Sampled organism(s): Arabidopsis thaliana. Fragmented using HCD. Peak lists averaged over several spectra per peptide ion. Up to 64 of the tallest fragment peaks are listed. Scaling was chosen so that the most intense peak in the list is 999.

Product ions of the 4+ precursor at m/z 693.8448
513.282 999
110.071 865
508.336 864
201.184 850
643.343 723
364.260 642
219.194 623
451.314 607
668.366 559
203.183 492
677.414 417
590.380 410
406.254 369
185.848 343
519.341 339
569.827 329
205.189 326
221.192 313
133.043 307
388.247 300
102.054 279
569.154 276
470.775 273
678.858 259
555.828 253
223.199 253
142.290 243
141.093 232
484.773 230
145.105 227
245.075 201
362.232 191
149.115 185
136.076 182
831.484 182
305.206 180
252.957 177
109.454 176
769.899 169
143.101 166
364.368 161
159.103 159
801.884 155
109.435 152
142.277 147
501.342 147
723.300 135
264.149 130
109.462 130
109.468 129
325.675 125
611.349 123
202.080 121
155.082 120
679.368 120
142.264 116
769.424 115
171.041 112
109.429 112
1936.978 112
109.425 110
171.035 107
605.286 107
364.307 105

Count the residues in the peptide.
Length: 21 residues.

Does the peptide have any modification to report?
Yes. Modification(s): an iTRAQ 8-plex tag on the N-terminus, oxidation on M10, carbamidomethylation on C19 and an iTRAQ 8-plex tag on K21.

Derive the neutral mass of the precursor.
First m/z − 1.00728, then × 4: 2771.350 Da.

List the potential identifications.
[iTRAQ8plex]-TIASPGHGIM[Oxidation]AMDESNATC[Carbamidomethyl]GK[iTRAQ8plex] [98%]

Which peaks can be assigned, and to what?
immonium E = 102.05, immonium H = 110.07, immonium C(cam) = 133.04, internal-PG = 155.08, internal-SN = 202.08, internal-DE = 245.08, whole tag = 305.21, b1 = 406.25, y1 = 451.31, b7++ = 484.77, y2 = 508.34, b8++ = 513.28, b2 = 519.34, b9++ = 569.83, b3 = 590.38, b10++ = 643.34, y3 = 668.37, b4 = 677.41, b11++ = 678.86, b11++ isotope = 679.37, y4 = 769.42, b13++ = 801.88, b6 = 831.48

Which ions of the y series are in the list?
y1, y2, y3 and y4.

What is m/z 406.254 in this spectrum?
That's b1 at m/z 406.254, in other words the first residue (T), charge 1+.